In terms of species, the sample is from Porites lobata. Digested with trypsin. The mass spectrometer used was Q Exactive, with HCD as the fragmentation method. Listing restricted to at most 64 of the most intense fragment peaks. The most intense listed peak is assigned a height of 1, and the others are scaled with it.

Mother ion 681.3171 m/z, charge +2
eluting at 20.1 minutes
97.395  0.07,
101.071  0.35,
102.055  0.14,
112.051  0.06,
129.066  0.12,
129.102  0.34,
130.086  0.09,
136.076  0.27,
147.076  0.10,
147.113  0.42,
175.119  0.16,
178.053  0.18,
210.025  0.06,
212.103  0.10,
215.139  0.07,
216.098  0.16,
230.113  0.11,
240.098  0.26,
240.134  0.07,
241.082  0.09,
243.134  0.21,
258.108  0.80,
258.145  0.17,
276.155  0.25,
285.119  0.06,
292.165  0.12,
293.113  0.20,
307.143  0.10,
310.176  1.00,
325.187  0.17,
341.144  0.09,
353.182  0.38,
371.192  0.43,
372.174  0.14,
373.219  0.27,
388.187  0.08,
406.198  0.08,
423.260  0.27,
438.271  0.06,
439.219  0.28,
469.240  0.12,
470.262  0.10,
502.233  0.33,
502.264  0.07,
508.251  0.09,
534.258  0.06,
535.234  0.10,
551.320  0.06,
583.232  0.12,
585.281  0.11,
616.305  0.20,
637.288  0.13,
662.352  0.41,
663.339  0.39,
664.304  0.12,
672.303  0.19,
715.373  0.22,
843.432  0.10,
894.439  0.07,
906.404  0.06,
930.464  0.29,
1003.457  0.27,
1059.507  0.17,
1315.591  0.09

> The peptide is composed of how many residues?
12 residues long.

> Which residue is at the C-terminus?
Arginine (R)

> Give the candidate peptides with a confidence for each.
{"SSQESQVNEPTR": "near certain"}

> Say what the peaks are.
101.071  immonium Q
930.464  y(8)
373.219  y(3)
715.373  y(6)
616.305  y(5)
1059.507  y(9)
175.119  y(1)
102.055  immonium E
585.281  y(10)-H2O^2+
843.432  y(7)
147.076  a(2)
502.264  y(4)
285.119  b(3)-H2O

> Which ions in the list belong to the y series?
y1, y3, y4, y5, y6, y7, y8 and y9.